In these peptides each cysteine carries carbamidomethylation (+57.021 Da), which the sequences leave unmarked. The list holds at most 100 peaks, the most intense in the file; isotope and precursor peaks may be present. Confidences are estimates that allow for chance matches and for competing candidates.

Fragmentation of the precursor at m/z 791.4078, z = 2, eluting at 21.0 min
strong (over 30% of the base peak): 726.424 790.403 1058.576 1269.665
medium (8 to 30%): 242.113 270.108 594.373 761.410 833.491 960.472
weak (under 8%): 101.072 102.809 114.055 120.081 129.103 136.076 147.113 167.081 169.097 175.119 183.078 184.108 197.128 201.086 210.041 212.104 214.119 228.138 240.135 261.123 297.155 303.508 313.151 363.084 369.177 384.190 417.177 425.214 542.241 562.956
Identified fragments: y1 +K (147.11), y6 (761.41), y9 +PTV (1058.58), y11 +PN (1269.67), b1 +(ac)-A (114.06), b2 +Q (242.11), b3 +A (313.15), y1-H2O (129.10), a2 (214.12), internal AP (169.10), internal PN-CO (184.11), internal PN (212.10), internal QAP (297.16), Q immonium (101.07)
First choice: (ac)-AQAPNPTVDELEKK
Estimated probability: 0.90
Mods: acetylation on the N-terminus
Calculated monoisotopic mass: 1580.8046 Da
Precursor mass error: -2.2 ppm
Matched intensity: 46%
Cleavages seen: 6 of 13
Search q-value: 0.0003
From protein: Small nuclear ribonucleoprotein Sm D2 (CHLRE_10g453450v5, A8I074)
Position in protein: 2-15
Neutral mass: 1580.801 Da
Residues the ladder does not order: P4-N5, P6-V8, D9-K13

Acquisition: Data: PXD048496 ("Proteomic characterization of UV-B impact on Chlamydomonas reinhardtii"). Sample species: Chlamydomonas reinhardtii. Experimental condition: material: cells, membrane-enriched pellet; treatment: UV-B; time: 16 h; medium: High Salt Medium. The proteins had been digested by trypsin. Mass spectrometer: Q Exactive HF.